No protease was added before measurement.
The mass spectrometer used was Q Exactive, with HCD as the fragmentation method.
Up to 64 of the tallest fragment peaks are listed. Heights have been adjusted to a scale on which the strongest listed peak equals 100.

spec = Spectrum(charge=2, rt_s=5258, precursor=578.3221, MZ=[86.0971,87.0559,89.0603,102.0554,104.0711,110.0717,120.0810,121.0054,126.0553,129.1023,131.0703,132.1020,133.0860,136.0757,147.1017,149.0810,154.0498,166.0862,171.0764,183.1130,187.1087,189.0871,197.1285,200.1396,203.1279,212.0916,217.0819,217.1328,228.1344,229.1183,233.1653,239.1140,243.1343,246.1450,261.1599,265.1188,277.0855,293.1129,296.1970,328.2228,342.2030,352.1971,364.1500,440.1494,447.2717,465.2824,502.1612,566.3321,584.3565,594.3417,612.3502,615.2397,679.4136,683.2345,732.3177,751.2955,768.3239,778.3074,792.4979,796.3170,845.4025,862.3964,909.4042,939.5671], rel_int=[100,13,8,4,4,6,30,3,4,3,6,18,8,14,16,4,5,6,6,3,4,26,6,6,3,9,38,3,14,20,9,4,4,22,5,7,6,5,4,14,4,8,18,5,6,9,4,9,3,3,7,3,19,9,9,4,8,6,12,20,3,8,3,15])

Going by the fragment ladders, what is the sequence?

Precursor (2+) at m/z 578.3221: neutral mass 1154.630 Da.

Take water plus a proton (19.018) as the start and read the y series from the C-terminus:
y1 132.1020: +113.0842 = L/I
y3 328.2228: +196.1208 = a mass that would fit P + V
y4 465.2824: +137.0596 = H
y5 566.3321: +101.0497 = T
y6 679.4136: +113.0815 = L/I
y7 792.4979: +113.0843 = L/I
y8 939.5671: +147.0692 = F
From the final y ion to the whole peptide (MH+): 216.07 = a mass that would fit D + T, or E + S

For the b series, read from the N-terminus and start from a proton (1.007):
b2 217.0819: +216.0746 = a mass that would fit C + L/I, or D + T, or E + S
b3 364.1500: +147.0681 = F

From these steps alone: [gap 216.0746]FLLTH[gap 196.1208]L. L is written for L/I.

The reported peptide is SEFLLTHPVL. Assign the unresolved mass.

216.0746: SE, 216.075 by calculation
196.1208: PV, 196.121 by calculation
Calculated mass 1154.634 Da; observed 1154.630 Da.

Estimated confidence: 99%
Marked peaks: 132.1020 is y1, 328.2228 is y3, 465.2824 is y4, 566.3321 is y5, 679.4136 is y6, 792.4979 is y7, 939.5671 is y8, 217.0819 is b2, 364.1500 is b3, 447.2717 is y4-H2O, 189.0871 is a2, 197.1285 is internal PV, 233.1653 is internal FL-CO, 239.1140 is internal TH, 261.1599 is internal FL, 352.1971 is internal LTH, 86.0971 is immonium L/I, 102.0554 is immonium E, 110.0717 is immonium H, 120.0810 is immonium F